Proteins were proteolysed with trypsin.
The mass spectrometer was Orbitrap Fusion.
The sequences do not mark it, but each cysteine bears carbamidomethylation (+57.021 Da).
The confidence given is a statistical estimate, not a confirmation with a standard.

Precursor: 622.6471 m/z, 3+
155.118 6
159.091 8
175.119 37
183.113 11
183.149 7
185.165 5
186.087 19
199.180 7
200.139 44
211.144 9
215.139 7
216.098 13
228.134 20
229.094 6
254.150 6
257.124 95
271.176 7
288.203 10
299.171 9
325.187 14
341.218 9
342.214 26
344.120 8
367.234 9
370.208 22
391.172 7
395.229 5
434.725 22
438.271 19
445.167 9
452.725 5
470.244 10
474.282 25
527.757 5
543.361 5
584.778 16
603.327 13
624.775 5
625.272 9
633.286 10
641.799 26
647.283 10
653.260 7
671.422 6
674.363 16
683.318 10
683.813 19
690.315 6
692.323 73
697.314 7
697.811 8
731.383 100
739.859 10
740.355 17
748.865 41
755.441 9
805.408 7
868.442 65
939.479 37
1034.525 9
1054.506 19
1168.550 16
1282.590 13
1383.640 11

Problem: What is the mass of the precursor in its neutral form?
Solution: Computed: 1864.919 Da. Method: (m/z − 1.00728) × 3.

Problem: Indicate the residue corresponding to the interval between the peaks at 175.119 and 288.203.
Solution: The two peaks differ by 113.084; this matches leucine or isoleucine (L/I), residue mass 113.084.

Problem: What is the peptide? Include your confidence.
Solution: AANLLTNNDAHGAEWIR, 0.99

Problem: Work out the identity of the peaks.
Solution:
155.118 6 ?
159.091 8 Imm-W
175.119 37 y(1)
183.113 11 ?
183.149 7 ?
185.165 5 ?
186.087 19 internal AN
199.180 7 ?
200.139 44 internal NL-CO
211.144 9 ?
215.139 7 internal LT
216.098 13 internal TN
228.134 20 internal NL
229.094 6 internal NN
254.150 6 ?
257.124 95 b(3)
271.176 7 y(2)-NH3
288.203 10 y(2)
299.171 9 internal ANL
325.187 14 ?
341.218 9 internal NLL
342.214 26 a(4)
344.120 8 internal NND
367.234 9 ?
370.208 22 b(4)
391.172 7 ?
395.229 5 ?
434.725 22 y(7)²⁺
438.271 19 ?
445.167 9 internal TNND
452.725 5 ?
470.244 10 y(8)²⁺
474.282 25 y(3)
527.757 5 y(9)²⁺
543.361 5 ?
584.778 16 y(10)²⁺
603.327 13 y(4)
624.775 5 ?
625.272 9 ?
633.286 10 y(11)-NH3²⁺
641.799 26 y(11)²⁺
647.283 10 ?
653.260 7 ?
671.422 6 ?
674.363 16 y(5)
683.318 10 y(12)-H2O²⁺
683.813 19 y(12)-NH3²⁺
690.315 6 ?
692.323 73 y(12)²⁺
697.314 7 ?
697.811 8 ?
731.383 100 y(6)
739.859 10 y(13)-H2O²⁺
740.355 17 y(13)-NH3²⁺
748.865 41 y(13)²⁺
755.441 9 ?
805.408 7 y(14)²⁺
868.442 65 y(7)
939.479 37 y(8)
1034.525 9 ?
1054.506 19 y(9)
1168.550 16 y(10)
1282.590 13 y(11)
1383.640 11 y(12)

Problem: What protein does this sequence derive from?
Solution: Pterin-binding enzyme domain protein (SPO1863, Q5LSA5, Ruegeria pomeroyi), residues 311 to 327.

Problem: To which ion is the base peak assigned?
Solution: The m/z 731.383 peak is y(6), meaning the last 6 residues (GAEWIR), charge 1+.